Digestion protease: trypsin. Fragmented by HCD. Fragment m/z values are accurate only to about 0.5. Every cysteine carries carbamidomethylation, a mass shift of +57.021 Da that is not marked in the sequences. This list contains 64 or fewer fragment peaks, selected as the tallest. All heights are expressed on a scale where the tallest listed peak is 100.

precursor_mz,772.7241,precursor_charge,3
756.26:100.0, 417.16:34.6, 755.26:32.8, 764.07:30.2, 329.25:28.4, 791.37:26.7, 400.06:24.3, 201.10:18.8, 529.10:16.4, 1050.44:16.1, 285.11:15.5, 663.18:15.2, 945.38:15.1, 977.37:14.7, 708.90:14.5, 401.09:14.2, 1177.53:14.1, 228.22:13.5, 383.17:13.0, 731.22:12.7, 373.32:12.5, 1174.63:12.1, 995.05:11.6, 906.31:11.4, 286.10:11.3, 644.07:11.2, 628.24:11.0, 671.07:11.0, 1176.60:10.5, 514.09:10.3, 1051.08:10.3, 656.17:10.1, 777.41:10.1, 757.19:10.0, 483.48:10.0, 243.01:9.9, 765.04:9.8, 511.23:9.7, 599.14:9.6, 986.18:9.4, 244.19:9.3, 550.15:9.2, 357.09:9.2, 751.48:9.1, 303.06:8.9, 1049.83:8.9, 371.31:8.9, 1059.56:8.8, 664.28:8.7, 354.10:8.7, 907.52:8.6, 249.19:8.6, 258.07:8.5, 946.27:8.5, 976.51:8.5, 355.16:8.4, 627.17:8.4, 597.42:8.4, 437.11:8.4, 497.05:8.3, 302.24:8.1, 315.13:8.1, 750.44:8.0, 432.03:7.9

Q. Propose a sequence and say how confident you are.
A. SIQVGSHFHFAEANGALLFDR
Conf.: 99%

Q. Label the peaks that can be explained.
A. {"201.10": "b2", "329.25": "b3", "437.11": "y3", "550.15": "y4", "597.42": "b11-H2O(2+)", "663.18": "y5", "664.28": "y5 13C", "671.07": "b12(2+)", "791.37": "y7", "945.38": "y17(2+)", "976.51": "y9", "1176.60": "y11"}